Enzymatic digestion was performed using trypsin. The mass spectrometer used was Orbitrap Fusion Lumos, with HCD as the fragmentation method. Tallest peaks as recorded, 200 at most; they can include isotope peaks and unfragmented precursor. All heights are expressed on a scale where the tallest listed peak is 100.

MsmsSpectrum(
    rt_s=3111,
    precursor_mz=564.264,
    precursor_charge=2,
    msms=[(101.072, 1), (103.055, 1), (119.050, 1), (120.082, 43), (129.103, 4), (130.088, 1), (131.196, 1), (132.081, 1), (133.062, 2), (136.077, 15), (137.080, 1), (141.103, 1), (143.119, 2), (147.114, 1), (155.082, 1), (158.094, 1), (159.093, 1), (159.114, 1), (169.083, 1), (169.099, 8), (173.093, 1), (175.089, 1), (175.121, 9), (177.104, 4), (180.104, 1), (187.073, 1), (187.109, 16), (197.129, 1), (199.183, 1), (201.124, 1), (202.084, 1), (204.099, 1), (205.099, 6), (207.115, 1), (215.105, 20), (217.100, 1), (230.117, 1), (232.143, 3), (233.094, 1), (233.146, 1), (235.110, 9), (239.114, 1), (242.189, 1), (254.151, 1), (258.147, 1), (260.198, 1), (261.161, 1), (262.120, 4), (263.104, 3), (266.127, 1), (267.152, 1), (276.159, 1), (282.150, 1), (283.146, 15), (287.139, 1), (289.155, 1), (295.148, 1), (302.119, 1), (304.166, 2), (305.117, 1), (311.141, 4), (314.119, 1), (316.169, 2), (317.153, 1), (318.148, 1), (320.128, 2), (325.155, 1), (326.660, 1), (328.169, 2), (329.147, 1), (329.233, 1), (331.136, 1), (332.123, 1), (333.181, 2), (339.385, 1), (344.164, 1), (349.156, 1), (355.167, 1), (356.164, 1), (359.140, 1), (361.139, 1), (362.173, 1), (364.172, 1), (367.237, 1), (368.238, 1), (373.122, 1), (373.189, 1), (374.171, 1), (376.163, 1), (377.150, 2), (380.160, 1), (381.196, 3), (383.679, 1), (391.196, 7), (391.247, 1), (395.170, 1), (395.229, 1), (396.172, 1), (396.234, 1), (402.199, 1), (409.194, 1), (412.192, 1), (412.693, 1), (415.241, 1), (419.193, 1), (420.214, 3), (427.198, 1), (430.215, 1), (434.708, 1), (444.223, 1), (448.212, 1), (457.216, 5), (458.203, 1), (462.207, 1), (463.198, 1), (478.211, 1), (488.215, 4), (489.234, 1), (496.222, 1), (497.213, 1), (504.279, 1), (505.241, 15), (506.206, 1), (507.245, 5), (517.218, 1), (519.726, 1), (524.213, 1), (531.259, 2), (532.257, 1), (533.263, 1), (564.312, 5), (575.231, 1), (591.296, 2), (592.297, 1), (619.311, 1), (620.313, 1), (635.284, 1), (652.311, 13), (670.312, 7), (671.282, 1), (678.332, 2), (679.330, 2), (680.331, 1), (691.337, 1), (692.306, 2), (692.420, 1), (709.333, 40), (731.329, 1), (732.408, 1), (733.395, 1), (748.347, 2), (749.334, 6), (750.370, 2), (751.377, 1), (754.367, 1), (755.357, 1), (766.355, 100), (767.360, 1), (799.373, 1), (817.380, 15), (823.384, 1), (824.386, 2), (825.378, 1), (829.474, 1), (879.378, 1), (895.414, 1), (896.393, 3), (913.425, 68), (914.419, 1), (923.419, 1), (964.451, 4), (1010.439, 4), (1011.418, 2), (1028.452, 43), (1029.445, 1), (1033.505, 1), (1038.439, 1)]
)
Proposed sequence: VDFGGFNSER [99%]
Mods: none
Chemical formula: C49H70N14O17
Calculated mass: 1126.5043 Da
Share of listed intensity explained: 72%
Backbone bonds with an ion: 9 of 9
Order not shown by the fragments: none
Assignments: immonium F (120.08), y1-NH3 (158.09), y1 (175.12), int(FG-CO) (177.10), a2 (187.11), int(NS) (202.08), int(FG) (205.10), b2 (215.11), int(DF-CO) (235.11), int(FN) (262.12), int(DF) (263.10), y2-NH3 (287.14), y2 (304.17), y5-NH3 2+ (318.15), int(DFG) (320.13), y5 2+ (326.66), b3-H2O (344.16), int(FNS) (349.16), y6 2+ (355.17), b3 (362.17), y3-H2O (373.19), y3-NH3 (374.17), int(GGFN) (376.16), int(DFGG) (377.15), y7 2+ (383.68), y3 (391.20), int(FGGF) (409.19), b4 (419.19), y8-H2O 2+ (448.21), y8 2+ (457.22), b5-H2O (458.20), y4-NH3 (488.22), y4 (505.24), y5-NH3 (635.28), y5 (652.31), y6-NH3 (692.31), y6 (709.33), y7-H2O (748.35), y7-NH3 (749.33), y7 (766.36), y7 M+1 (767.36), y8-H2O (895.41), y8-NH3 (896.39), y8 (913.43), y9-H2O (1010.44), y9-NH3 (1011.42), y9 (1028.45)